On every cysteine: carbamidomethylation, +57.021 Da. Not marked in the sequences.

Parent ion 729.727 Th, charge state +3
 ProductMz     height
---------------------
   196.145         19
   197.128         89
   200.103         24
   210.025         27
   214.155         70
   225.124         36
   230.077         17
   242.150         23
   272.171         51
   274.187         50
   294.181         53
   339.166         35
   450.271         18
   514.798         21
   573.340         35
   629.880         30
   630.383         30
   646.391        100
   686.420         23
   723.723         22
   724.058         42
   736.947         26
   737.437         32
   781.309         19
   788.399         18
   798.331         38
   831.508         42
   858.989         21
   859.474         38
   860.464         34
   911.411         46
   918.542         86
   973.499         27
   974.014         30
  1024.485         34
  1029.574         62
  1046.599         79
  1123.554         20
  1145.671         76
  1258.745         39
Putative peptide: QLNDDETLLVQSGKPVGVFK
Chance of being right: 99%
Alternative assignments: n/a
Molecular formula: C97H159N25O32
Share of listed intensity explained: 77%
Protein: Urocanate hydratase (hutU, Q9HU83)
Residues: 74-93
Observed mass: 2186.159 Da
Order taken from the database: Q1-L2, N3-D4, D5-E6, G13-K14, P15-V16, F19-K20
Labelled peaks: 294.181 [y2+] | 197.128 [y3++] | 450.271 [y4+] | 646.391 [y6+] | 831.508 [y8+] | 918.542 [y9+] | 1046.599 [y10+] | 1145.671 [y11+] | 573.340 [y11++] | 1258.745 [y12+] | 629.880 [y12++] | 686.420 [y13++] | 736.947 [y14++] | 858.989 [y16++] | 242.150 [b2+] | 1029.574 [y10-NH3+] | 514.798 [y10-H2O++] | 225.124 [b2-NH3+] | 339.166 [b3-NH3+] | 798.331 [b7-H2O+] | 911.411 [b8-H2O+] | 1024.485 [b9-H2O+] | 1123.554 [b10-H2O+] | 214.155 [a2+] | 723.723 [parent-H2O+++] | 724.058 [parent-NH3+++] | 230.077 [ND internal] | 630.383 [y12++ 13C]

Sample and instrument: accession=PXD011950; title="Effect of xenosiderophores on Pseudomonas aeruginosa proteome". The sample was obtained from Pseudomonas aeruginosa PAO1. Sample details: strain: PAO1; material: cell lysate; medium: iron-starvation medium. Digestion of the proteins employed trypsin. These spectra were measured on Q Exactive.